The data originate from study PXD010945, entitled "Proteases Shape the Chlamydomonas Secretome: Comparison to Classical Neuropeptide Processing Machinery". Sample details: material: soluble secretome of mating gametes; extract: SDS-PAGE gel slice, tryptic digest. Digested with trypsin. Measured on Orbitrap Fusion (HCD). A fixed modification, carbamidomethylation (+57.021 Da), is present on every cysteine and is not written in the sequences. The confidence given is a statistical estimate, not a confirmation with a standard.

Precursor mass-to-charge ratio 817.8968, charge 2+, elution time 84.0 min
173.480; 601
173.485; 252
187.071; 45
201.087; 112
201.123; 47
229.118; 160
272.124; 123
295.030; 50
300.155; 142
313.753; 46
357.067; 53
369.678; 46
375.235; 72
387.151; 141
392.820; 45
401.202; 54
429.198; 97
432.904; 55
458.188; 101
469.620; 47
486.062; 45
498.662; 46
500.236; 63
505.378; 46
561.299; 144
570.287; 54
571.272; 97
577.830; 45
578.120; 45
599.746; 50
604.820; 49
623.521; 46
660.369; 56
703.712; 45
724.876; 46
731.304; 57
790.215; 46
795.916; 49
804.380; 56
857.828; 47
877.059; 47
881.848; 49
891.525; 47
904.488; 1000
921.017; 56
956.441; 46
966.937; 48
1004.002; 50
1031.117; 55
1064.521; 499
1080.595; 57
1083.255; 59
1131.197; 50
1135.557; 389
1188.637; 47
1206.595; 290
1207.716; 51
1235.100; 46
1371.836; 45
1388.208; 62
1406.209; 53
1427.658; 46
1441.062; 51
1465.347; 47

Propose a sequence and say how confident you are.
1. LDAEAACPFVGESLR (confidence 99%)

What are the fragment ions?
375.24 y_3+
561.30 y_5+
660.37 y_6+
904.49 y_8+
1064.52 y_9+
1135.56 y_10+
1206.60 y_11+
229.12 b_2+
300.16 b_3+
429.20 b_4+
500.24 b_5+
571.27 b_6+
731.30 b_7+
201.12 a_2+
401.20 a_4+
187.07 int. DA
201.09 int. AE
272.12 int. AEA
387.15 int. DAEA